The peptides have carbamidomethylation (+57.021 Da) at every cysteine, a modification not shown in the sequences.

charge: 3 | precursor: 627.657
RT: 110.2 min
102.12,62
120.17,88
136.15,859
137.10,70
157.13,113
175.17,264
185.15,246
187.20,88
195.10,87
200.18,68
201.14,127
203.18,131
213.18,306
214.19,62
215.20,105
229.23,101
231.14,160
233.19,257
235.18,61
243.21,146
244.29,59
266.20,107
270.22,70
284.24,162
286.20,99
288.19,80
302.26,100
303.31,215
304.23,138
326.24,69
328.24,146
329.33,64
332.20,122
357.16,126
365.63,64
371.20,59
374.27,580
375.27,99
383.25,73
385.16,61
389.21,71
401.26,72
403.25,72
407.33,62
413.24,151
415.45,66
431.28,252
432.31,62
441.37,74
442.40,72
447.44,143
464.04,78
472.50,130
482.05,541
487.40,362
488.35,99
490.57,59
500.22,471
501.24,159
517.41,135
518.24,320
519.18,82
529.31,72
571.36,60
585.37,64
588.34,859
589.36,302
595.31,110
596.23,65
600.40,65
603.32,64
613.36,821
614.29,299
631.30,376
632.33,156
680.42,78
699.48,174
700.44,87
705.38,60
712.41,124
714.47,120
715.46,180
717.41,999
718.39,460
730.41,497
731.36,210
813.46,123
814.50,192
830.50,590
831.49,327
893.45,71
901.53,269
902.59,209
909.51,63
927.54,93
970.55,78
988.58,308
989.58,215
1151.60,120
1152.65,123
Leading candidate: [Acetyl]-STAESIVYSALETLAQR (moderate, 75%)
Fragment annotation: 717.41 -> y6; 136.15 -> immonium Y; 588.34 -> y5; 613.36 -> b6-18; 830.50 -> y7; 374.27 -> y3; 482.05 -> b9-18^2; 730.41 -> b7; 500.22 -> b5-18; 718.39 -> y6 13C; 631.30 -> b6; 487.40 -> y4; 831.49 -> y7 13C; 518.24 -> b5; 988.58 -> y9; 213.18 -> b2-18; 589.36 -> y5 13C; 614.29 -> b6-18 13C; 901.53 -> y8; 175.17 -> y1; 431.28 -> b4; 989.58 -> y9 13C; 303.31 -> y2; 731.36 -> b7 13C; 284.24 -> b3-18; 231.14 -> b2; 501.24 -> b5-18 13C; 632.33 -> b6 13C; 413.24 -> b4-18; 447.44 -> b8^2; 517.41 -> b10-18^2; 203.18 -> a2; 712.41 -> b7-18; 813.46 -> y7-17; 1151.60 -> y10; 157.13 -> y1-18; 302.26 -> b3; 286.20 -> y2-17; 488.35 -> y4 13C; 375.27 -> y3 13C; 519.18 -> b5 13C; 970.55 -> y9-18; 403.25 -> a4; 893.45 -> b8; 603.32 -> a6; 102.12 -> a1; 432.31 -> b4 13C; 571.36 -> y5-17

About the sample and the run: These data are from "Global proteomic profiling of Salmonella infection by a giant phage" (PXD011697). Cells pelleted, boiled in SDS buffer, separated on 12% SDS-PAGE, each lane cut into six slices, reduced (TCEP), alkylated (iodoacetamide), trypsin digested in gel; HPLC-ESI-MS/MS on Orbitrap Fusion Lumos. Recorded for this sample: organism: Salmonella enterica serovar Typhimurium; material: cells; medium: M9CA medium with glucose. Digest: trypsin. Data were collected on Orbitrap Fusion Lumos. The fragment scans are low resolution (about ±0.5 m/z).